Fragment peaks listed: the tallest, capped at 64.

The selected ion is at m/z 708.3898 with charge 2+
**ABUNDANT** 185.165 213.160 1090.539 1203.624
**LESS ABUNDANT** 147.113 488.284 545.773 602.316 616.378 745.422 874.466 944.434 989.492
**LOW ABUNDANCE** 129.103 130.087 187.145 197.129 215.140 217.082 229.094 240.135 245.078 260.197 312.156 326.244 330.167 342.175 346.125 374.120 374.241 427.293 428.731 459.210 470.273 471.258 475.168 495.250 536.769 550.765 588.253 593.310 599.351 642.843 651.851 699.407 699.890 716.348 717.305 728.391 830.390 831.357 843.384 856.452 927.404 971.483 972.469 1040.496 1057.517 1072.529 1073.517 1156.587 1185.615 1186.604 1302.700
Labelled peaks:
| m/z | ion |
|---|---|
| 147.113 | y1 +K |
| 260.197 | y2 +L |
| 374.241 | y3 +N |
| 488.284 | y4 +N |
| 616.378 | y5 +K |
| 745.422 | y6 +E |
| 874.466 | y7 +E |
| 989.492 | y8 +D |
| 495.250 | y8++ |
| 1090.539 | y9 +T |
| 545.773 | y9++ |
| 1203.624 | y10 +L |
| 602.316 | y10++ |
| 1302.700 | y11 +V |
| 651.851 | y11++ |
| 213.160 | b2 +LV |
| 326.244 | b3 +L |
| 427.293 | b4 +T |
| 1156.587 | b10 |
| 129.103 | y1-H2O |
| 130.087 | y1-NH3 |
| 470.273 | y4-H2O |
| 471.258 | y4-NH3 |
| 599.351 | y5-NH3 |
| 728.391 | y6-NH3 |
| 856.452 | y7-H2O |
| 428.731 | y7-H2O++ |
| 971.483 | y8-H2O |
| 972.469 | y8-NH3 |
| 1072.529 | y9-H2O |
| 1073.517 | y9-NH3 |
| 536.769 | y9-H2O++ |
| 1185.615 | y10-H2O |
| 1186.604 | y10-NH3 |
| 593.310 | y10-H2O++ |
| 642.843 | y11-H2O++ |
| 185.165 | a2 |
| 187.145 | int. LT-CO |
| 197.129 | int. LT-H2O |
| 215.140 | int. LT |
| 217.082 | int. TD |
| 229.094 | int. NN |
| 245.078 | int. DE |
| 312.156 | int. LTD-H2O |
| 330.167 | int. LTD |
| 342.175 | int. NNL |
| 346.125 | int. TDE |
| 374.120 | int. DEE |
| 459.210 | int. LTDE |
| 475.168 | int. TDEE |
Interpretation: LVLTDEEKNNLK
ID confidence: 99%
Other contenders: nothing close
Elemental formula: C61H106N16O22
Theoretical neutral mass: 1414.7668 Da
Matched intensity: 92%
Bond coverage: 11 of 11
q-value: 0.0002
Protein match: Cyclic GMP-AMP synthase (dncV, Q9KVG7)
Position in protein: 22-33
Protein's organism: Vibrio cholerae
Precursor neutral mass: 1414.765 Da
Order not fixed by the main ion series: none

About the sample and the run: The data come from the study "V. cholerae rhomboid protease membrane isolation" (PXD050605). The specimen is from Vibrio cholerae O1 biovar El Tor str. N16961. Experimental condition: strain: N16961; material: membrane fraction; fraction: gel band 10. The sample was digested using trypsin. The instrument was Orbitrap Fusion Lumos.